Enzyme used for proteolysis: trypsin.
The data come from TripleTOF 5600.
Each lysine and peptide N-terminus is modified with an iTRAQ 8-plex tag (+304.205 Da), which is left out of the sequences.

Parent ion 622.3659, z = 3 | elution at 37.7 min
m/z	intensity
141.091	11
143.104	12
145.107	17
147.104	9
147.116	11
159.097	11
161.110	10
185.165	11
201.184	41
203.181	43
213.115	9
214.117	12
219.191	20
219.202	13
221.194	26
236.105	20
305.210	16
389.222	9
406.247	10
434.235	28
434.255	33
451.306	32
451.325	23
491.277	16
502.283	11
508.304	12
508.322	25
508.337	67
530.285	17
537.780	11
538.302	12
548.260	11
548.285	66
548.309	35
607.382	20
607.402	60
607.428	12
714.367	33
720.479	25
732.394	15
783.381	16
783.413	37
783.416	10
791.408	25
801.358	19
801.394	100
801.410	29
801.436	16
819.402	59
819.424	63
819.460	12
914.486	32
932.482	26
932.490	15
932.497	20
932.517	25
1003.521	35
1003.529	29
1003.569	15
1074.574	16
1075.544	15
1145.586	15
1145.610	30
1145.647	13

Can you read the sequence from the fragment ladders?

At charge 3+, a precursor m/z of 622.3659 gives a neutral mass of 1864.076 Da.

y series | from C-terminus | start H2O + H+ (19.018):
y1 451.325: +432.307 = K(+304.21)
y2 508.337: +57.012 = G
y3 607.402: +99.065 = V
y4 720.479: +113.077 = L/I
From the last y ion up to MH+: 1144.60 = an unresolved gap

With a proton (1.007) as the starting point, the b ladder from the N-terminus reads:
b1 434.255: +433.248 = E with the terminal +304.21
b2 491.277: +57.022 = G
b3 548.309: +57.032 = G
b5 732.394: +184.085 = a gap that could be P + S
b6 819.424: +87.030 = S
b7 932.497: +113.073 = L/I
b8 1003.529: +71.032 = A
b9 1074.574: +71.045 = A
b10 1145.610: +71.036 = A

Combined: EGG(184.085 Da)SLAAALVGK. These steps give only the mass of each gap. L = Leu or Ile.

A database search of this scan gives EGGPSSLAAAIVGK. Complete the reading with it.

184.085 = PS (calculated 184.085)
Calculated mass 1864.088 Da; observed 1864.076 Da.

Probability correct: 99%
Marked peaks:
214.117 → internal AAA
305.210 → tag ion
406.247 → a1
434.255 → b1
451.325 → y1
491.277 → b2
508.337 → y2
530.285 → b3-H2O
548.309 → b3
607.402 → y3
714.367 → b5-H2O
720.479 → y4
732.394 → b5
801.410 → b6-H2O
819.424 → b6
914.486 → b7-H2O
932.497 → b7
1003.529 → b8
1074.574 → b9
1145.610 → b10